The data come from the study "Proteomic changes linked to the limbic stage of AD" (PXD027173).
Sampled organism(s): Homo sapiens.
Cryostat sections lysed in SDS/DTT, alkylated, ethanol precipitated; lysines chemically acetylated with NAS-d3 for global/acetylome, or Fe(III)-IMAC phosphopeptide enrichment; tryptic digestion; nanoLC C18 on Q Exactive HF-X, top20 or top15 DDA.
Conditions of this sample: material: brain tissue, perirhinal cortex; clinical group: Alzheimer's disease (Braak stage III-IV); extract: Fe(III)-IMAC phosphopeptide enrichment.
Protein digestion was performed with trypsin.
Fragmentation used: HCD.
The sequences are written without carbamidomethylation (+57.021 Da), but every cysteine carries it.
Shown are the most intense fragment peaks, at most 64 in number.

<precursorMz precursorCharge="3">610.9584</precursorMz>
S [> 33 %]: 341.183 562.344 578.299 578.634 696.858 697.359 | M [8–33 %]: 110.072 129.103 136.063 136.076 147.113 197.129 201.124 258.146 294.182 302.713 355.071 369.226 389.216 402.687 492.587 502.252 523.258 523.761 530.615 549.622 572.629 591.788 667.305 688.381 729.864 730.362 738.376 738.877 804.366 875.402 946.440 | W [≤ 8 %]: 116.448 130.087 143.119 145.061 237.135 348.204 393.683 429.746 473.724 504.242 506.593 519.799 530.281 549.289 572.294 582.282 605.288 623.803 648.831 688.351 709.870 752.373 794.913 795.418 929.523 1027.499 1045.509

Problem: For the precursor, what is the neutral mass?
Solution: Neutral mass: 1829.853 Da; formula: (m/z − 1.00728) × 3.

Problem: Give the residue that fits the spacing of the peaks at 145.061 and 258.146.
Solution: It works out to 113.085, which fits leucine or isoleucine (L/I) (residue mass 113.084).

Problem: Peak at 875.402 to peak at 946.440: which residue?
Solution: Gap: 71.038 | Match: alanine (A) | Residue mass: 71.037

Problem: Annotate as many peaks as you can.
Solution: 578.63 = prec-H3PO4+++ M+1 | 697.36 = y12++ M+1 | 578.30 = prec-H3PO4+++ | 696.86 = y12++ | 341.18 = b4-H3PO4 | 738.88 = y13-H3PO4++ M+1 | 591.79 = y10++ | 129.10 = y1-H2O | 667.31 = y5 | 110.07 = immonium H | 738.38 = y13-H3PO4++ | 946.44 = y8 | 875.40 = y7 | 258.15 = b3 | 730.36 = b14-H3PO4++ M+1 | 402.69 = y6++ | 804.37 = y6 | 389.22 = y3 | 523.76 = y9++ M+1 | 523.26 = y9++ | 729.86 = b14-H3PO4++ | 136.08 = immonium Y | 147.11 = y1 | 688.38 = b7-H3PO4 | 1027.50 = b10 | 1045.51 = y9 | 504.24 = y4 | 795.42 = y14-H3PO4++ M+1 | 929.52 = b10-H3PO4 | 429.75 = b9-H3PO4++ | 145.06 = b2 | 393.68 = b7++ | 237.14 = internal HV | 794.91 = y14-H3PO4++ | 130.09 = y1-NH3 | 348.20 = internal PLH | 473.72 = y8++ | 605.29 = prec-NH3+++

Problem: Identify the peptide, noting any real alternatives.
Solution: SGLT(+79.97)PLHVAAHYDNQK [99%]

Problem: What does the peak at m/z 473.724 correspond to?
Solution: The ion y8++ accounts for m/z 473.724: the last 8 residues (AAHYDNQK), charge 2+.